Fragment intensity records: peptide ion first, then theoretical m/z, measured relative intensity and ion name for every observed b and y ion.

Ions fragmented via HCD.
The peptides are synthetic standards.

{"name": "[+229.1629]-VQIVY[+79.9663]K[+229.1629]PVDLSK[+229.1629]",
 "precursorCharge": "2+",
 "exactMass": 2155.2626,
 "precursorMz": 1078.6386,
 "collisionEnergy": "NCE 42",
 "data": [[329.239, 630, "b1"], [376.276, 360, "y1"], [457.297, 1000, "b2"], [463.308, 260, "y2"], [570.381, 650, "b3"], [576.392, 520, "y3"], [669.450, 450, "b4"], [691.419, 180, "y4"], [790.487, 40, "y5"], [790.946, 60, "b9^2"], [887.540, 470, "y6"], [912.479, 200, "b5"], [1244.798, 60, "y7"], [1269.737, 70, "b6"], [1580.885, 50, "b9"]]}

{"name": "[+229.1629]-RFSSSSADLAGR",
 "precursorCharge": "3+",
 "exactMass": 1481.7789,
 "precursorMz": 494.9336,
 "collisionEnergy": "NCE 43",
 "data": [[175.119, 340, "y1"], [193.639, 130, "b1^2"], [232.140, 100, "y2"], [267.173, 50, "b2^2"], [303.178, 280, "y3"], [310.690, 30, "b3^2"], [354.206, 30, "b4^2"], [386.271, 40, "b1"], [397.722, 50, "b5^2"], [416.262, 650, "y4"], [441.238, 120, "b6^2"], [476.756, 90, "b7^2"], [531.289, 250, "y5"], [534.270, 1000, "b8^2"], [590.812, 50, "b9^2"], [602.326, 140, "y6"], [626.330, 10, "b10^2"], [654.841, 20, "b11^2"], [689.358, 110, "y7"], [776.390, 60, "y8"], [794.436, 10, "b5"], [863.422, 40, "y9"], [881.468, 20, "b6"], [950.454, 20, "y10"], [1067.532, 80, "b8"], [1097.522, 20, "y11"]]}

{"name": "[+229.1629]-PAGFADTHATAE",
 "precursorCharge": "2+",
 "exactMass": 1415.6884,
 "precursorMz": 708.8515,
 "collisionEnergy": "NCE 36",
 "data": [[148.060, 90, "y1"], [219.098, 160, "y2"], [320.145, 30, "y3"], [398.260, 100, "b2"], [455.282, 130, "b3"], [510.225, 40, "y10^2"], [513.764, 810, "b8^2"], [528.241, 60, "y5"], [549.282, 380, "b9^2"], [599.806, 240, "b10^2"], [602.350, 190, "b4"], [629.289, 60, "y6"], [635.325, 40, "b11^2"], [673.387, 170, "b5"], [788.414, 1000, "b6"], [889.462, 920, "b7"], [1026.521, 70, "b8"]]}

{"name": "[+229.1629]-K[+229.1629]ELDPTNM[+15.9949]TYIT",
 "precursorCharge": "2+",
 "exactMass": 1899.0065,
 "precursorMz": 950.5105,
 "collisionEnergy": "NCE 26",
 "data": [[233.150, 10, "y2"], [587.428, 20, "b1"], [628.866, 60, "b7^2"], [702.384, 160, "b8^2"], [716.471, 30, "b2"], [752.908, 390, "b9^2"], [829.555, 50, "b3"], [834.439, 970, "b10^2"], [890.981, 1000, "b11^2"], [944.582, 510, "b4"], [956.439, 140, "y8"], [1142.682, 40, "b6"], [1256.725, 40, "b7"], [1403.760, 20, "b8"], [1504.808, 20, "b9"]]}

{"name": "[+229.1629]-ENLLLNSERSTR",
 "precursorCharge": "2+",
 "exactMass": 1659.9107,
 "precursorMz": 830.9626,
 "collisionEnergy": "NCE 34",
 "data": [[175.119, 480, "y1"], [276.167, 130, "y2"], [359.213, 760, "b1"], [363.199, 360, "y3"], [473.256, 930, "b2"], [519.300, 210, "y4"], [538.296, 20, "y9^2"], [586.340, 960, "b3"], [594.838, 40, "y10^2"], [648.342, 30, "y5"], [649.867, 170, "b9^2"], [651.860, 230, "y11^2"], [699.424, 1000, "b4"], [735.374, 110, "y6"], [743.907, 210, "b11^2"], [812.508, 520, "b5"], [849.417, 70, "y7"], [926.551, 300, "b6"], [962.501, 100, "y8"], [1013.583, 110, "b7"], [1075.585, 80, "y9"], [1142.625, 180, "b8"], [1188.670, 50, "y10"], [1298.727, 30, "b9"], [1302.712, 100, "y11"], [1385.759, 30, "b10"]]}

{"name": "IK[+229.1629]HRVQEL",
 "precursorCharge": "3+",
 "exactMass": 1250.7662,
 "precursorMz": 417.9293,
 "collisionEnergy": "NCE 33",
 "data": [[132.102, 380, "y1"], [382.758, 520, "b4^2"], [391.219, 230, "y6^2"], [432.292, 290, "b5^2"], [471.349, 500, "b2"], [496.322, 1000, "b6^2"], [560.843, 730, "b7^2"], [569.848, 450, "y7^2"], [644.373, 190, "y5"], [781.432, 330, "y6"]]}

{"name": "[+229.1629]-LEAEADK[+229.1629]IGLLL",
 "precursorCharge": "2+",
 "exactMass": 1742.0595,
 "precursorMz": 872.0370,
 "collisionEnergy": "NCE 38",
 "data": [[245.186, 90, "y2"], [343.254, 890, "b1"], [472.297, 800, "b2"], [528.376, 60, "y5"], [543.334, 260, "b3"], [608.353, 720, "b7^2"], [664.895, 480, "b8^2"], [672.377, 360, "b4"], [693.406, 1000, "b9^2"], [743.414, 130, "b5"], [749.948, 960, "b10^2"], [806.490, 440, "b11^2"], [858.441, 620, "b6"], [885.633, 330, "y6"], [1000.660, 60, "y7"], [1071.698, 80, "y8"], [1200.740, 50, "y9"], [1215.698, 20, "b7"], [1271.777, 70, "y10"], [1400.820, 40, "y11"]]}